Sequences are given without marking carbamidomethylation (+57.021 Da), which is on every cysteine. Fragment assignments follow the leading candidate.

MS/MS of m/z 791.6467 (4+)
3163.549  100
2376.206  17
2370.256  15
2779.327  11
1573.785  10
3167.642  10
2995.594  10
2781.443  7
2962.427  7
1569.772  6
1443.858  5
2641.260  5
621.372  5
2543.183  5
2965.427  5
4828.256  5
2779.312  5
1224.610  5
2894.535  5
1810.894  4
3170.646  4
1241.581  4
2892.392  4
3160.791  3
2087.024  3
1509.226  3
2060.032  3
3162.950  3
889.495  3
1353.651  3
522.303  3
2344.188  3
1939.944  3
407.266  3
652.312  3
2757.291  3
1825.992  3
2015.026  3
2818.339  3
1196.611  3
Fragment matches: 407.266 (y3 +FLK), 1241.581 (y9), 1569.772 (y13), 1810.894 (y15 +QL), 1939.944 (y16 +E), 2087.024 (y17 +F), 2543.183 (y21), 2779.327 (y23 +HV), 2892.392 (y24 +L), 522.303 (b5), 621.372 (b6 +V), 1224.610 (b11), 1353.651 (b12 +E), 2060.032 (b19), 2757.291 (b24), 1509.226 (b26++ +FL), 1196.611 (a11), 3163.549 (precursor)
Top hit: SIALHVGFDHFEQLLSGAHWMDQHFLK
Probability: 90%
Modifications: none
Chemical formula: C147H211N39O38S
Calculated monoisotopic mass: 3162.5498 Da
Precursor error: +2.5 ppm
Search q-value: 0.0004
Source protein: Glucose-6-phosphate isomerase (Gpi, P06745)
Protein positions: 283-309
Peptide ends: one end was not made by the enzyme

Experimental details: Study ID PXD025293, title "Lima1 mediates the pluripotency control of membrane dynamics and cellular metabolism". The sample material stems from Mus musculus. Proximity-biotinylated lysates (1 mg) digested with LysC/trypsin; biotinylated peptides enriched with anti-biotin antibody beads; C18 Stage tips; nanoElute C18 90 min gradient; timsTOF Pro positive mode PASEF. Conditions of this sample: treatment: proximity-dependent biotinylation of Lima1 interactors; extract: anti-biotin antibody enrichment of biotinylated peptides. The peptides come from proteins digested with trypsin. The instrument used was timsTOF Pro. Fragments with a clear isotope pattern were recalculated as singly charged ions.